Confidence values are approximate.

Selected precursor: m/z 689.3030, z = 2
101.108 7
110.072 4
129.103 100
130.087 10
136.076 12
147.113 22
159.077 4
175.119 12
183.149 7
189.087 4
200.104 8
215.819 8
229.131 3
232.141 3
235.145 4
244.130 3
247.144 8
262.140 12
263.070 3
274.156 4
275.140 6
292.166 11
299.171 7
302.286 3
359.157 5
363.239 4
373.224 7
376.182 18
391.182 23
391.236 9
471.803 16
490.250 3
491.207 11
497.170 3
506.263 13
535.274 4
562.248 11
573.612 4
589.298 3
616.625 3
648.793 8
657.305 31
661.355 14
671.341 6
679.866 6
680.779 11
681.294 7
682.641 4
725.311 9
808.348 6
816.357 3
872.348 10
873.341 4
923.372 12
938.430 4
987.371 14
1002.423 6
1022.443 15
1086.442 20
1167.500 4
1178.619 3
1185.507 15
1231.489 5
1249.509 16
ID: KYVDM(ox)YADNDK
Estimated confidence: 0.99
Lower-ranked matches: -
Modifications: oxidation on M5
Molecular formula: C59H88N14O22S
Monoisotopic mass: 1376.5918 Da
Precursor mass error: -0.3 ppm
Share of listed intensity explained: 70%
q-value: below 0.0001
From protein: Cytochrome c peroxidase, mitochondrial (Esi_0009_0009, D8LTK5)
Protein's organism: Ectocarpus siliculosus
Measured neutral mass: 1376.591 Da
Order not fixed by the main ion series: none
Ions assigned:
147.113  y1
262.140  y2
376.182  y3
491.207  y4
562.248  y5
725.311  y6
872.348  y7
987.371  y8
1086.442  y9
1249.509  y10
292.166  b2
391.236  b3
506.263  b4
816.357  b6
1002.423  b8
1231.489  b10
129.103  y1-H2O
130.087  y1-NH3
244.130  y2-H2O
359.157  y3-NH3
808.348  y7-CH4SO
923.372  y8-CH4SO
1022.443  y9-CH4SO
1185.507  y10-CH4SO
274.156  b2-H2O
275.140  b2-NH3
373.224  b3-H2O
589.298  b5-CH4SO
938.430  b8-CH4SO
1167.500  b10-CH4SO
101.108  a1
363.239  a3
657.305  precursor-CH4SO(2+)
263.070  internal DM(ox)
497.170  internal DM(ox)YA
136.076  imm. Y

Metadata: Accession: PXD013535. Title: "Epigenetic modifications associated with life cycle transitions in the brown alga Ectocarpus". Species of origin: Ectocarpus siliculosus. The sample: strain: Ec32; material: histones from isolated nuclei; extract: acid-extracted histones, SDS-PAGE gel band, protease digest. The protein sample was treated with trypsin for digestion. Precursors were fragmented using HCD; instrument: Q Exactive HF-X.